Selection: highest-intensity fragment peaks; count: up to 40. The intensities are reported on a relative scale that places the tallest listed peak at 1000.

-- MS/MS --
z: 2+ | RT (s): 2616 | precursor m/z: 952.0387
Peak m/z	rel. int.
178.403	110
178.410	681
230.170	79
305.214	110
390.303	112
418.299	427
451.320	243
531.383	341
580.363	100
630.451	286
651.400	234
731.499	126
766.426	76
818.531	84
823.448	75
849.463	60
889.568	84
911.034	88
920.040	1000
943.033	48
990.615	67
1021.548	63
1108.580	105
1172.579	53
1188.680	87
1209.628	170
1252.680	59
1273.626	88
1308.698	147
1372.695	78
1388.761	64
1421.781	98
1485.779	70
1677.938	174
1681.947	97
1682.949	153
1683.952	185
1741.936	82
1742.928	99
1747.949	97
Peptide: [TMTpro]-LIVTSATM[Oxidation]DAEK[TMTpro]
Confidence in the match: high
Mods: a TMTpro tag on the N-terminus, oxidation on M8 and a TMTpro tag on K12 | Elemental formula: C70[13C]14H145N15[15N]4O27S | Monoisotopic mass: 1902.0629 Da | Mass error: -0.0 ppm | Matched intensity: 70% | Bond coverage: 11 of 11 | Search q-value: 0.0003
Peak labels: 305.214 (intact tag), 390.303 (a1), 418.299 (b1), 451.320 (y1), 531.383 (b2), 580.363 (y2), 630.451 (b3), 651.400 (y3), 731.499 (b4), 766.426 (y4), 818.531 (b5), 849.463 (y5-CH4SO), 889.568 (b6), 920.040 (parent-CH4SO++), 943.033 (parent-H2O++), 990.615 (b7), 1021.548 (y7-CH4SO), 1108.580 (y8-CH4SO), 1172.579 (y8), 1188.680 (b9-CH4SO), 1209.628 (y9-CH4SO), 1252.680 (b9), 1273.626 (y9), 1308.698 (y10-CH4SO), 1372.695 (y10), 1388.761 (b11-CH4SO), 1421.781 (y11-CH4SO), 1485.779 (y11)

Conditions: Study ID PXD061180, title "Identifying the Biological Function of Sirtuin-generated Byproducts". Source species: Homo sapiens. The digestion used trypsin. Instrument and fragmentation method: Orbitrap Fusion Lumos, HCD.